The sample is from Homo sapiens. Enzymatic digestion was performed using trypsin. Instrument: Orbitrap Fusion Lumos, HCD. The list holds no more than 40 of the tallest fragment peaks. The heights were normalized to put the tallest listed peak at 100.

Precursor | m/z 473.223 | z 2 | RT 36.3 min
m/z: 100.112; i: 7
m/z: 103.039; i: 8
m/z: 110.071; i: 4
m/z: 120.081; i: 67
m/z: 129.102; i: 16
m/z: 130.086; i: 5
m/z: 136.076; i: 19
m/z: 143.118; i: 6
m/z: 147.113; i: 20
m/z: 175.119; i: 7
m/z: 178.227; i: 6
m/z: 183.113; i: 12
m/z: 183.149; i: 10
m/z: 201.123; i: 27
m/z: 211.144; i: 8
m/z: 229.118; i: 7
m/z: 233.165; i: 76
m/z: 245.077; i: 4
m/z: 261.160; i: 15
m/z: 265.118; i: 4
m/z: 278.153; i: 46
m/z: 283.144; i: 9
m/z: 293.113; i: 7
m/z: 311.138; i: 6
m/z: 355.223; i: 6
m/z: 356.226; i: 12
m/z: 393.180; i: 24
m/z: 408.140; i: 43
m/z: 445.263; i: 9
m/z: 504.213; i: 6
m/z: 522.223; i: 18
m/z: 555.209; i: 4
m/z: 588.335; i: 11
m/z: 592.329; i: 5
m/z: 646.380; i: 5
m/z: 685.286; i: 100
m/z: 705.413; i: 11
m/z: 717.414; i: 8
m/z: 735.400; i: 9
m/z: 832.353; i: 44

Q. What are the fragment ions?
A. y1 +K at 147.113, y2 +M at 278.153, y3 +D at 393.180, y4 +E at 522.223, y5 +Y at 685.286, y6 +F at 832.353, b2 +LF at 261.160, y1-H2O at 129.102, y1-NH3 at 130.086, y4-H2O at 504.213, a2 at 233.165, internal ED at 245.077, internal YE-CO at 265.118, internal FY-CO at 283.144, internal YE at 293.113, internal FY at 311.138, internal YED at 408.140, internal FYED at 555.209, F immonium at 120.081, Y immonium at 136.076

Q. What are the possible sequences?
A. LFYEDMK
Estimated probability: 99%

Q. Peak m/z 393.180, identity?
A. The m/z 393.180 peak is y3, meaning the last 3 residues (DMK), charge 1+.

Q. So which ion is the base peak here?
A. Identity of m/z 685.286: y5 - the last 5 residues (YEDMK), charge 1+.